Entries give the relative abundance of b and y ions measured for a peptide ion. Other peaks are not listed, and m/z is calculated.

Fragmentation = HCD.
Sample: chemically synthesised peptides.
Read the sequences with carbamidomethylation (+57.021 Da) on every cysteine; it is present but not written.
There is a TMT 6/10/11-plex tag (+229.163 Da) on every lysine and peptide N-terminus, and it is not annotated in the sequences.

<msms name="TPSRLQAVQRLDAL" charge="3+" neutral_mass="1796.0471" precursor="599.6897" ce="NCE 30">
<mz>132.102 203.139 331.218 336.206 392.748 407.743 456.777 492.295 515.303 541.830 587.351 605.859 715.410 733.926 814.478 885.515 1013.574 1126.658</mz>
<intensity>43 36 100 57 7 7 21 14 21 71 21 57 43 64 43 36 14 7</intensity>
<annotation>"y1" "y2" "b1" "b4++" "b5++" "y7++" "b6++" "b7++" "b3" "b8++" "y5" "b9++" "y6" "y13++" "y7" "y8" "y9" "y10"</annotation>
</msms>

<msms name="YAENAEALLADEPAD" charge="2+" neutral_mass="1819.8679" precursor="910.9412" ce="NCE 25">
<mz>205.082 302.135 431.177 546.204 593.313 617.241 707.356 730.325 778.393 843.409 907.436 978.473 1091.557 1204.641 1275.678 1390.705 1519.748</mz>
<intensity>5 100 5 2 2 6 1 4 2 1 7 16 22 19 11 8 36</intensity>
<annotation>"y2" "y3" "y4" "y5" "b3" "y6" "b4" "y7" "b5" "y8" "b6" "b7" "b8" "b9" "b10" "b11" "b12"</annotation>
</msms>

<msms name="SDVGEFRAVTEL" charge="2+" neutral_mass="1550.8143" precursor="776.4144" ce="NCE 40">
<mz>132.102 317.202 362.192 432.229 510.769 511.269 531.298 532.298 546.288 588.319 595.822 646.346 688.399 710.867 717.362 835.467 864.430 964.510 1021.531 1120.600 1235.627</mz>
<intensity>3 17 3 100 25 9 26 11 6 29 6 6 5 15 93 41 20 2 12 47 8</intensity>
<annotation>"y1" "b1" "y3" "b2" "b7++" "y9++" "b3" "y5" "b8++" "b4" "b9++" "b10++" "y6" "b11++" "b5" "y7" "b6" "y8" "y9" "y10" "y11"</annotation>
</msms>

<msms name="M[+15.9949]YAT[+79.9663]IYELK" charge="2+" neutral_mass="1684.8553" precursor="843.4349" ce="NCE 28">
<mz>376.276 377.206 489.360 540.269 611.306 618.402 781.466 894.550 905.404 1068.467 1075.564 1146.601 1197.510 1309.664 1310.594</mz>
<intensity>72 44 68 22 30 35 100 96 4 7 3 5 14 10 7</intensity>
<annotation>"y1" "b1" "y2" "b2" "b3" "y3" "y4" "y5" "b5" "b6" "y6" "y7" "b7" "y8" "b8"</annotation>
</msms>

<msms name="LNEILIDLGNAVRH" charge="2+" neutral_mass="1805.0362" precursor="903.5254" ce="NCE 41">
<mz>156.077 312.178 343.254 411.246 457.297 482.283 586.340 596.326 653.348 699.424 766.432 812.508 825.991 881.459 925.592 994.543 1040.619 1107.627 1153.703 1220.711 1349.754 1395.804 1463.797 1494.873</mz>
<intensity>44 9 46 4 32 5 100 3 7 64 85 63 6 10 16 9 50 12 5 9 5 4 11 4</intensity>
<annotation>"y1" "y2" "b1" "y3" "b2" "y4" "b3" "y5" "y6" "b4" "y7" "b5" "b13++" "y8" "b6" "y9" "b7" "y10" "b8" "y11" "y12" "b11" "y13" "b12"</annotation>
</msms>

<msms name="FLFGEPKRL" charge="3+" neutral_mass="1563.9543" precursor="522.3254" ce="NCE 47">
<mz>132.102 288.203 371.760 377.239 490.323 538.327 594.869 637.391 639.387 694.413 742.514 823.455 920.508 928.578 1075.646 1188.730</mz>
<intensity>2 8 19 100 76 8 2 18 6 23 6 10 4 3 4 1</intensity>
<annotation>"y1" "y2" "y4++" "b1" "b2" "y7++" "y8++" "b3" "b7++" "b4" "y4" "b5" "b6" "y6" "y7" "y8"</annotation>
</msms>

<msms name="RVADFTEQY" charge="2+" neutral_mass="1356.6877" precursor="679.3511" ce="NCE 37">
<mz>182.081 310.140 336.206 386.271 409.740 460.264 485.340 524.785 556.377 588.814 671.404 818.472 919.520 1048.562 1176.621</mz>
<intensity>19 5 100 9 10 20 2 53 5 30 63 11 14 37 4</intensity>
<annotation>"y1" "y2" "b4++" "b1" "b5++" "b6++" "b2" "b7++" "b3" "b8++" "b4" "b5" "b6" "b7" "b8"</annotation>
</msms>

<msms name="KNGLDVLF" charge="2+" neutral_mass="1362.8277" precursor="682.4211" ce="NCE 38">
<mz>166.086 279.170 436.292 493.805 543.340 599.882 986.604</mz>
<intensity>1 2 3 100 16 5 3</intensity>
<annotation>"y1" "y2" "b4++" "b5++" "b6++" "b7++" "b5"</annotation>
</msms>

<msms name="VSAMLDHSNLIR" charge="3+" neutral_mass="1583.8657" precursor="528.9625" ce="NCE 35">
<mz>175.119 288.203 329.239 370.214 401.287 416.271 427.728 484.270 487.308 492.263 515.330 535.779 549.790 592.800 602.362 618.348 628.824 649.342 705.884 731.432 739.421 846.459 854.448 967.532</mz>
<intensity>30 7 11 58 8 11 18 8 67 22 32 15 4 17 100 86 6 13 2 18 35 85 30 9</intensity>
<annotation>"y1" "y2" "b1" "y6++" "y3" "b2" "y7++" "y8++" "b3" "b7++" "y4" "b8++" "y9++" "b9++" "y5" "b4" "y11++" "b10++" "b11++" "b5" "y6" "b6" "y7" "y8"</annotation>
</msms>

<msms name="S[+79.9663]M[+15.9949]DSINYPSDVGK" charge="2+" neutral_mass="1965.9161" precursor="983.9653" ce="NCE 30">
<mz>376.276 397.169 433.297 532.366 544.204 647.393 659.231 734.425 746.263 831.477 973.390 994.541 1108.584 1136.453 1221.668 1308.700 1423.727 1435.565 1570.762</mz>
<intensity>21 17 43 72 1 10 17 6 3 100 8 25 24 7 8 21 4 3 3</intensity>
<annotation>"y1" "b1" "y2" "y3" "b2" "y4" "b3" "y5" "b4" "y6" "b6" "y7" "y8" "b7" "y9" "y10" "y11" "b10" "y12"</annotation>
</msms>

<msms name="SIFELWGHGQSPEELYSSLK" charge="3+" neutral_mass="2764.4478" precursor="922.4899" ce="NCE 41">
<mz>317.202 376.276 430.286 489.360 576.392 577.355 600.324 628.835 663.424 692.864 706.397 736.380 784.907 819.481 826.487 849.428 852.444 939.571 1005.561 1062.582 1068.614 1197.656 1199.641 1294.709 1381.741</mz>
<intensity>23 62 25 24 24 26 10 17 39 9 100 6 2 70 28 2 2 11 23 53 8 3 4 12 4</intensity>
<annotation>"b1" "y1" "b2" "y2" "y3" "b3" "b8++" "b9++" "y4" "b10++" "b4" "b11++" "b12++" "b5" "y5" "b13++" "y13++" "y6" "b6" "b7" "y7" "y8" "b8" "y9" "y10"</annotation>
</msms>

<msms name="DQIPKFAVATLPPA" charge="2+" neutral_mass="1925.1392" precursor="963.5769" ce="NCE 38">
<mz>187.108 284.160 345.197 473.256 586.340 629.882 679.416 683.393 714.934 765.458 822.000 1040.651 1187.719 1258.756 1357.824 1428.861 1529.909</mz>
<intensity>99 100 19 37 31 60 50 2 48 22 2 5 4 5 4 4 2</intensity>
<annotation>"y2" "y3" "b1" "b2" "b3" "b7++" "b8++" "b4" "b9++" "b10++" "b11++" "b5" "b6" "b7" "b8" "b9" "b10"</annotation>
</msms>

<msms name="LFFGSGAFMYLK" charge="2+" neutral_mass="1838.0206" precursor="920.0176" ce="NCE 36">
<mz>343.254 376.276 489.360 490.323 637.391 652.423 694.413 783.464 838.466 909.503 930.532 1056.572 1058.591 1145.623 1187.612 1202.644 1349.713 1350.675 1496.781</mz>
<intensity>80 100 39 39 24 32 22 14 17 36 14 55 23 22 24 40 36 29 37</intensity>
<annotation>"b1" "y1" "y2" "b2" "b3" "y3" "b4" "y4" "b6" "b7" "y5" "b8" "y7" "y8" "b9" "y9" "y10" "b10" "y11"</annotation>
</msms>